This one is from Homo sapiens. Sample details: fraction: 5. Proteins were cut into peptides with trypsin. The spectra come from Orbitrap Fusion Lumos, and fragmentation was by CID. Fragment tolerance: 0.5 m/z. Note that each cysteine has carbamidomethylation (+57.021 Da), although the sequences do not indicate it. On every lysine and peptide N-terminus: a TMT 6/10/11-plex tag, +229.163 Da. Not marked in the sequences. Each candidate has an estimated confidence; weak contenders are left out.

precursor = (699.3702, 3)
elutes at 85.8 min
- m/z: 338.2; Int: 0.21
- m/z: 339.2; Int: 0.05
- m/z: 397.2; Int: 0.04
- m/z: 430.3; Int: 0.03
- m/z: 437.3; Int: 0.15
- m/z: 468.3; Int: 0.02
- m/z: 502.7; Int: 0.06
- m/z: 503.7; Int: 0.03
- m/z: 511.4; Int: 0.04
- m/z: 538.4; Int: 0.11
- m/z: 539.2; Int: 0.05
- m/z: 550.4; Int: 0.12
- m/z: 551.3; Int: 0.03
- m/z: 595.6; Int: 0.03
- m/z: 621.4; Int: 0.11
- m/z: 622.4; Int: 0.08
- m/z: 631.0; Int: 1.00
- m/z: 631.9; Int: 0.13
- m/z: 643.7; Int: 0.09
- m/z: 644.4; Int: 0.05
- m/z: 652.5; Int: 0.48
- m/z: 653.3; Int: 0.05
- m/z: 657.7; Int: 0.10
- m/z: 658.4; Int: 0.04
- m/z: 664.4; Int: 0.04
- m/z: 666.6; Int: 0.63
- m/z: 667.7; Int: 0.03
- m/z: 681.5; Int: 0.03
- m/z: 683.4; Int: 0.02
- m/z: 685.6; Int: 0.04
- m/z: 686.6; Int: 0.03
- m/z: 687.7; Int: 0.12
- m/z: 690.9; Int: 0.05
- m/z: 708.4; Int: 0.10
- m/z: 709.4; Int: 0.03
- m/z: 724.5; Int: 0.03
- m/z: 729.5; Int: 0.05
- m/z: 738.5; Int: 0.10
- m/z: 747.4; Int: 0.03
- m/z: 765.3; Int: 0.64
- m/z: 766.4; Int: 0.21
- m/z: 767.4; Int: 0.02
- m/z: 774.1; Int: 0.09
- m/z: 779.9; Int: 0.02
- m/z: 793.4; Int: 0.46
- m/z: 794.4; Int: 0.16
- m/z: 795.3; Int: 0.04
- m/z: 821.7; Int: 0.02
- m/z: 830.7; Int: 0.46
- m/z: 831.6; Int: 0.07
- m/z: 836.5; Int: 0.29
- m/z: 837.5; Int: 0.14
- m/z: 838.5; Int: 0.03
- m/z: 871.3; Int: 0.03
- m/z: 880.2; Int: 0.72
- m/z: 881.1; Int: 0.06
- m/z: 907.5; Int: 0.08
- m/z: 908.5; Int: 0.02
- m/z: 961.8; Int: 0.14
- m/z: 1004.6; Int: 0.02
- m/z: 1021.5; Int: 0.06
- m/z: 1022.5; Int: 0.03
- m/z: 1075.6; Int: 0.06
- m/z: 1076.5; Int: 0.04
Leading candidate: TVSFEPGGANAAGSALVYR
ID confidence: high
Runners-up: none
Mods: only the fixed ones | Molecular formula: C90[13C]4H147N24[15N]O29 | Precursor mass error: -0.6 ppm | Explained intensity: 80% | Protein match: Carbohydrate sulfotransferase 3 (CHST3, Q7LGC8) | Position in protein: 171-189 | Observed mass: 2095.089 Da | Order taken from the database: T1-V2, S3-F4, P6-G8
Marked peaks: 631.0 -> b11++; 880.2 -> b17++; 765.3 -> y7; 666.6 -> b12++; 652.5 -> y14++; 830.7 -> b16++; 793.4 -> b5; 836.5 -> y8; 338.2 -> y2; 766.4 -> y7 13C; 794.4 -> b5 13C; 437.3 -> y3; 837.5 -> y8 13C; 961.8 -> b18++; 550.4 -> y4; 621.4 -> y5; 708.4 -> y6; 738.5 -> b14++; 774.1 -> b15++; 907.5 -> y9; 1075.6 -> b9; 1021.5 -> y10; 511.4 -> y10++; 664.4 -> b4; 1076.5 -> b9 13C; 430.3 -> b2; 1022.5 -> y10 13C; 709.4 -> y6 13C; 551.3 -> y4 13C; 1004.6 -> b8; 908.5 -> y9 13C